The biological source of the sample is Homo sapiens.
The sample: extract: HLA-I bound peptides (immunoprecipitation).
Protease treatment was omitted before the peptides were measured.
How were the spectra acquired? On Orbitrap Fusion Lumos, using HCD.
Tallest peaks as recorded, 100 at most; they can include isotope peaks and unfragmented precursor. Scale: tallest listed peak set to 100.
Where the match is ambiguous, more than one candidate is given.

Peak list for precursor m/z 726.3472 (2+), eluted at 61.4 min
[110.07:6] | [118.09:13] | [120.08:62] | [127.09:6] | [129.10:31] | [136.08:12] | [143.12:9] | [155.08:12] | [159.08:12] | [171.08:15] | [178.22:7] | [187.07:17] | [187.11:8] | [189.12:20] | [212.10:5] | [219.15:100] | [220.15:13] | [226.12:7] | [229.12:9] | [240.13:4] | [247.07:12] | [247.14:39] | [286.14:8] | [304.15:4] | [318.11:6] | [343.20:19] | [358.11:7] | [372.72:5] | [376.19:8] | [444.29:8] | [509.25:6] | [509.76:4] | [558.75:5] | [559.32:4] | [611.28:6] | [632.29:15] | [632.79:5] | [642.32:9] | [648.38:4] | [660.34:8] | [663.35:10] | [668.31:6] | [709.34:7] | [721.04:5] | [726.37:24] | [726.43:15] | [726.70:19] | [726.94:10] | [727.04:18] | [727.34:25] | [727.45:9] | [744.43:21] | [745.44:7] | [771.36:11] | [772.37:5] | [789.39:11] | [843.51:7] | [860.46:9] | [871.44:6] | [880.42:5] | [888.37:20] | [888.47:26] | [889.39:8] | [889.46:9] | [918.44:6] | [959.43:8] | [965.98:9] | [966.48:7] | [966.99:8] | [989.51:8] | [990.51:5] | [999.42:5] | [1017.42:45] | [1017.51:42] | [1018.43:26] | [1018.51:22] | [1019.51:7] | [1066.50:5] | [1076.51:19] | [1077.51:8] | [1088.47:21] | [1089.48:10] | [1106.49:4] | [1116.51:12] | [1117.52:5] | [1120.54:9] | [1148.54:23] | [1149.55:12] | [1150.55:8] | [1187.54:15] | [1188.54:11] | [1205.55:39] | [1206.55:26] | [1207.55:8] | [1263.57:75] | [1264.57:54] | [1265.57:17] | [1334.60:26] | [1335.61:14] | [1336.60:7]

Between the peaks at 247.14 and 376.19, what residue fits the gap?
A difference of 129.05 is observed; it matches glutamate (E), residue mass 129.04.

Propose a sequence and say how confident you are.
FVEGAREVEMDAV
Assignment confidence: high

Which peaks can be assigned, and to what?
118.09 y1 +V, 189.12 y2 +A, 304.15 y3 +D, 1076.51 y10, 1205.55 y11 +E, 247.14 b2 +FV, 376.19 b3 +E, 660.34 b6 +GAR, 789.39 b7 +E, 1017.51 b9 +VE, 509.25 b9(2+), 1148.54 b10 +M, 1263.57 b11 +D, 632.29 b11(2+), 1334.60 b12 +A, 286.14 y3-H2O, 1187.54 y11-H2O, 871.44 b8-NH3, 219.15 a2, 989.51 a9, 1120.54 a10, 159.08 EG-CO internal, 187.07 EG internal, 229.12 VE internal, 247.07 MD internal, 318.11 MDA internal, 120.08 imm F, 220.15 a2 isotope, 509.76 b9(2+) isotope, 632.79 b11(2+) isotope, 990.51 a9 isotope, 1018.51 b9 isotope, 1019.51 b9 2nd isotope, 1077.51 y10 isotope, 1149.55 b10 isotope, 1150.55 b10 2nd isotope, 1188.54 y11-H2O isotope, 1206.55 y11 isotope, 1207.55 y11 2nd isotope, 1264.57 b11 isotope, 1265.57 b11 2nd isotope, 1335.61 b12 isotope

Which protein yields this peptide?
Carbamoyl-phosphate synthase [ammonia], mitochondrial (CPS1, P31327), residues 1169 to 1181.

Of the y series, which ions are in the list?
y1, y2, y3, y10 and y11.

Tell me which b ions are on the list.
b2, b3, b6, b7, b9, b10, b11 and b12.

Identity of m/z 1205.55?
The peak at m/z 1205.55 is assigned to y11, which represents the last 11 residues (EGAREVEMDAV), charge 1+.